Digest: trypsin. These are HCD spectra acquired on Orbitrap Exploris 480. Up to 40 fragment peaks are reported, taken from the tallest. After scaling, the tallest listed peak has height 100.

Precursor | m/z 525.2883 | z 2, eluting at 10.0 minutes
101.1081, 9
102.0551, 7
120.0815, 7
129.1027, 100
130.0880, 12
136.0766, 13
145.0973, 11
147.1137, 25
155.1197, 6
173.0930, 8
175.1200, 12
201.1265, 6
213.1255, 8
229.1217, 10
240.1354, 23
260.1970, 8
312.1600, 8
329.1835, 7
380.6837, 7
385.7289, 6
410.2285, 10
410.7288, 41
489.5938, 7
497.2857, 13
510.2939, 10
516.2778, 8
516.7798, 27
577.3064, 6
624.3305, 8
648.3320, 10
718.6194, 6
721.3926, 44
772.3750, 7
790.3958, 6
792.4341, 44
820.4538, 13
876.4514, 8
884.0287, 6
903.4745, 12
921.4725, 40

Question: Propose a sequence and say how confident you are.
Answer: {"KEAPNYSLK": "99%"}

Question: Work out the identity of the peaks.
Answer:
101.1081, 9 a1
102.0551, 7 Imm-E
120.0815, 7 unknown
129.1027, 100 y1-H2O
130.0880, 12 y1-NH3
136.0766, 13 Imm-Y
145.0973, 11 unknown
147.1137, 25 y1
155.1197, 6 unknown
173.0930, 8 unknown
175.1200, 12 unknown
201.1265, 6 int SL
213.1255, 8 unknown
229.1217, 10 unknown
240.1354, 23 b2-H2O
260.1970, 8 y2
312.1600, 8 b3-NH3
329.1835, 7 b3
380.6837, 7 unknown
385.7289, 6 unknown
410.2285, 10 unknown
410.7288, 41 unknown
489.5938, 7 unknown
497.2857, 13 unknown
510.2939, 10 y4
516.2778, 8 p-H2O(2+)
516.7798, 27 p-NH3(2+)
577.3064, 6 unknown
624.3305, 8 y5
648.3320, 10 unknown
718.6194, 6 unknown
721.3926, 44 y6
772.3750, 7 b7-H2O
790.3958, 6 unknown
792.4341, 44 y7
820.4538, 13 unknown
876.4514, 8 unknown
884.0287, 6 unknown
903.4745, 12 b8
921.4725, 40 y8